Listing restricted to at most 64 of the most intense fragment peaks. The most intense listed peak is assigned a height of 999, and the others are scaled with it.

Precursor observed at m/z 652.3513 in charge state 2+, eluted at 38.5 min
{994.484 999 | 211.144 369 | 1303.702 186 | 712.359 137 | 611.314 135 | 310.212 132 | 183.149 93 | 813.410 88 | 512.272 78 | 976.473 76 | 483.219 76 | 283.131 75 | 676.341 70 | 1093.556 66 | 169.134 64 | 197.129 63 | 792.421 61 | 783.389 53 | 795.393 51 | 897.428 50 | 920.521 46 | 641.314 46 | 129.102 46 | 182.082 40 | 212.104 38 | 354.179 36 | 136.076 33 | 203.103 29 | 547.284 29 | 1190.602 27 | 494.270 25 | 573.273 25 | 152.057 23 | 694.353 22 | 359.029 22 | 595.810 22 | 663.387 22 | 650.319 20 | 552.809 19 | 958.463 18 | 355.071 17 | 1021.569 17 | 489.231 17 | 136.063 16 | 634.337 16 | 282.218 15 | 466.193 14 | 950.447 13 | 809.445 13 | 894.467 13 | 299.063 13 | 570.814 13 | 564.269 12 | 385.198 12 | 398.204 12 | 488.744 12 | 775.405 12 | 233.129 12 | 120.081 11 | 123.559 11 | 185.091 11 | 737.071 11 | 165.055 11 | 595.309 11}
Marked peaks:
  136.076 imm(Y)
  169.134 int(PV-CO)
  182.082 y1
  183.149 a2
  185.091 int(TT-H2O)
  197.129 int(PV)
  203.103 int(TT)
  211.144 b2
  212.104 int(PN)
  282.218 a3
  283.131 y2
  310.212 b3
  354.179 int(PNAA)
  483.219 int(PNAAE)
  488.744 y9-H2O++
  489.231 y9-NH3++
  512.272 y4
  547.284 y10++
  552.809 b11-H2O++
  595.810 y11++
  611.314 int(PNAAEK)
  641.314 y5
  663.387 b7
  712.359 y6
  775.405 b8-NH3
  783.389 y7
  792.421 b8
  897.428 y8
  920.521 b9
  976.473 y9-H2O
  994.484 y9
  1021.569 b10
  1093.556 y10
  1190.602 y11
Shortlist:
* LPVPNAAEKTTY - 99%
Formula: C59H94N14O19; Calculated mass: 1302.6820 Da; Error: +4.7 ppm; Intensity explained: 78%; Bonds covered: 11 of 11; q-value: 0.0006; Protein: Protein CLEC16A (CLEC16A, Q2KHT3); Protein positions: 524-535; Species: Homo sapiens; Observed mass: 1302.688 Da; Stretches of unproven order: none

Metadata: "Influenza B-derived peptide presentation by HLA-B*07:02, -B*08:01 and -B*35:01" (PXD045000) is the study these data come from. The biological material was derived from Homo sapiens. Recorded for this sample: strain: C1R.B*35:01; material: B-lymphoblastoid cells; genotype: transfected with HLA-B*35:01; treatment: uninfected; extract: HLA class I peptides immunopurified with W6/32 antibody; fraction: pool 3. Prep note: protease digestion skipped. MS used: Q Exactive.